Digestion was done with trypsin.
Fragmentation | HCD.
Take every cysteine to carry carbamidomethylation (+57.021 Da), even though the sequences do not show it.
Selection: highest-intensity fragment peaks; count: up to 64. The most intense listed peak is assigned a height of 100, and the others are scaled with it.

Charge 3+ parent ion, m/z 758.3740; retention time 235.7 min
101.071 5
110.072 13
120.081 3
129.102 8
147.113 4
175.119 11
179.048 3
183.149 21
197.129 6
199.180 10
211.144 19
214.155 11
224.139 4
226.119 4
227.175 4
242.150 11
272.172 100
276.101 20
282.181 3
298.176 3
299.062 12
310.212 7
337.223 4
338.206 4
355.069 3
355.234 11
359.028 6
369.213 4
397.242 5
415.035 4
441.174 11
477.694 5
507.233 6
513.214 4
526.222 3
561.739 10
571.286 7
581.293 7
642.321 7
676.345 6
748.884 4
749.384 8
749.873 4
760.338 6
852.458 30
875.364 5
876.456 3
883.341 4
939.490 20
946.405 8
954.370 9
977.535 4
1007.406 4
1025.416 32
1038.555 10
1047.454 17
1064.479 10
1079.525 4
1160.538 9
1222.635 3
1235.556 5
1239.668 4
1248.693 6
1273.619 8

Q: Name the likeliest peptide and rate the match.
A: SSHEPTEDAAPIVSPLASPDPR, 99%

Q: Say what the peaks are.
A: 272.172 y2; 1025.416 b10; 852.458 y8; 183.149 internal-PI-CO; 939.490 y9; 211.144 internal-PI; 110.072 imm. H; 175.119 y1; 441.174 b4; 561.739 b11^2+; 1038.555 y10; 310.212 internal-PIV; 642.321 y6; 581.293 internal-PLASPD; 571.286 y5; 1248.693 y12; 1235.556 b12; 397.242 internal-PIVS; 477.694 b9^2+; 883.341 b8; 1007.406 b10-H2O; 513.214 b10^2+; 369.213 internal-SPLA; 298.176 internal-SPL; 282.181 internal-API